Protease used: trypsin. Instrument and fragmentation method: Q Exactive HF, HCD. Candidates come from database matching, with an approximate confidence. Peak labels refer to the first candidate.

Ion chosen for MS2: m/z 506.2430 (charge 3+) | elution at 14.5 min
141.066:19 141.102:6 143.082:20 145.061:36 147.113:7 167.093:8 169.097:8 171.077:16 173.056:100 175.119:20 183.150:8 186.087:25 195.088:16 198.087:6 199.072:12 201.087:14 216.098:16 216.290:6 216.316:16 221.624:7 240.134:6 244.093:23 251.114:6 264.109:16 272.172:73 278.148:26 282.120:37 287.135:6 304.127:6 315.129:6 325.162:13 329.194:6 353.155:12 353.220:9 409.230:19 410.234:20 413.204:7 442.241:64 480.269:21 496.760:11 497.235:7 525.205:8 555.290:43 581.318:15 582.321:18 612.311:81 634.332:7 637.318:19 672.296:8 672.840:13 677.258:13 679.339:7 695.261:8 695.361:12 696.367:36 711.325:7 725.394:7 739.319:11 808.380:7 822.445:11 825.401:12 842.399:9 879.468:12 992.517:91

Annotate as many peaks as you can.
175.119 (y1), 272.172 (y2), 329.194 (y3), 442.241 (y4), 221.624 (y4++), 555.290 (y5), 278.148 (y5++), 612.311 (y6), 725.394 (y7), 822.445 (y8), 879.468 (y9), 992.517 (y10), 496.760 (y10++), 637.318 (y13++), 672.840 (y14++), 173.056 (b2), 244.093 (b3), 525.205 (b6), 677.258 (b8-H2O), 145.061 (a2), 216.098 (a3), 143.082 (int. P(+15.99)G-CO), 167.093 (int. GH-CO), 171.077 (int. P(+15.99)G), 195.088 (int. GH), 251.114 (int. HP(+15.99)), 264.109 (int. SGH-H2O), 282.120 (int. SGH), 353.155 (int. ASGH)

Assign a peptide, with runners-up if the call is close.
DGASGHP(+15.99)GPIGP(+15.99)P(+15.99)GPR, very likely

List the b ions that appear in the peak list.
b2, b3 and b6.